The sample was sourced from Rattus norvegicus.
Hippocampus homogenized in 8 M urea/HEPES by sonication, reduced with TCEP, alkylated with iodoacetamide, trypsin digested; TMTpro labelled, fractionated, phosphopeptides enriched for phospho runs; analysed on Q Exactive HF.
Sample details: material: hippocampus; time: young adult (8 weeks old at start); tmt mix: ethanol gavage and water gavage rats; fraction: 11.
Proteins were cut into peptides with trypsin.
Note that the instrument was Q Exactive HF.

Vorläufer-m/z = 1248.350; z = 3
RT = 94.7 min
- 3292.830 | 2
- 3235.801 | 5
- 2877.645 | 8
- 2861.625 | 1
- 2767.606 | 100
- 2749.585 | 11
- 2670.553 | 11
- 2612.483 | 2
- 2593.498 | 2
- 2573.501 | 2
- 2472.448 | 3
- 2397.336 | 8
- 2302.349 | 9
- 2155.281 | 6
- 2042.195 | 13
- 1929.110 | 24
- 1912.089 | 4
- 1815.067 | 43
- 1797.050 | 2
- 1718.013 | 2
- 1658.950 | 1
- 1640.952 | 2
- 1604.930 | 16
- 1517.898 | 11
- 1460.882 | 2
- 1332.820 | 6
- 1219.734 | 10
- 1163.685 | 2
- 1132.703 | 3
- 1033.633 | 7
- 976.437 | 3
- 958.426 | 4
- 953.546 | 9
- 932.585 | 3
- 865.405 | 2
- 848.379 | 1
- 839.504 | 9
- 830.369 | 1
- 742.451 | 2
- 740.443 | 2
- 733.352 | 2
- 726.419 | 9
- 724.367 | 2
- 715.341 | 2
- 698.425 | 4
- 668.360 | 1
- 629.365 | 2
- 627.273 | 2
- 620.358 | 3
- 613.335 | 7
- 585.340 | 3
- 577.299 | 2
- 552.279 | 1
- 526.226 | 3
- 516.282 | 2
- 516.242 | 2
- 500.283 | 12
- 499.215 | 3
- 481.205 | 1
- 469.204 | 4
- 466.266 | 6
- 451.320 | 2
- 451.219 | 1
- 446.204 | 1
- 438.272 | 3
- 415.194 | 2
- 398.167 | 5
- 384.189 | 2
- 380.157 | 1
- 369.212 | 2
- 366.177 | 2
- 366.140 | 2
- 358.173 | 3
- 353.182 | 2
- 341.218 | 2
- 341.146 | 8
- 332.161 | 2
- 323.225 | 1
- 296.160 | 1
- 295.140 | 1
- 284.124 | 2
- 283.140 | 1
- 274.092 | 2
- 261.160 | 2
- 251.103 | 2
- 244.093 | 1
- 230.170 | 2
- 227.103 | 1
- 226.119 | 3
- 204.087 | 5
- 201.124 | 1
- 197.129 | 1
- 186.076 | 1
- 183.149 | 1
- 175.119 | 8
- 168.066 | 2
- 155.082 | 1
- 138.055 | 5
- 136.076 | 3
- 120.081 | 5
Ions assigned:
175.119: y1 +R
500.283: y4 +PLD
932.585: y5 +K(tmtpro)
1033.633: y6 +T
1132.703: y7 +V
1219.734: y8 +S
1332.820: y9 +L
1460.882: y10 +Q
1517.898: y11 +G
1604.930: y12 +S
1718.013: y13 +I
1815.067: y14 +P
1929.110: y15 +N
2042.195: y16 +I
2155.281: y17 +I
2302.349: y18 +F
2472.448: y20 +GI
2573.501: y21 +T
2670.553: y22 +P
2767.606: y23 +P
3235.801: y28
3292.830: y29 +G
251.103: b2 +YS
451.219: b4 +VT
733.352: b8
848.379: b9 +D
976.437: b10 +Q
1797.050: y14-H2O
1912.089: y15-NH3
2749.585: y23-H2O
2877.645: y24-H2O
332.161: b3-H2O
715.341: b8-H2O
830.369: b9-H2O
958.426: b10-H2O
155.082: int GP
201.124: int VT
226.119: int QP
244.093: int DQ
261.160: int IF
283.140: int GPGA
296.160: int PPT
341.146: int DQP
341.218: int IIN
353.182: int PPTG
369.212: int PTGI
438.272: int IINP
466.266: int PPTGI
469.204: int PGADQ
516.282: int PTGIF
613.335: int PPTGIF
629.365: int PTGIFI
120.081: F immonium
136.076: Y immonium
Proposed peptides:
1. YSVTGPGADQPPTGIFIINPISGQLSVTK(tmtpro)PLDR: almost certain
Modifications: a TMTpro tag on K29
Formula: C163[13C]7H273N41[15N]2O51
Theoretical neutral mass: 3742.0266 Da
Cleavages seen: 25 of 32
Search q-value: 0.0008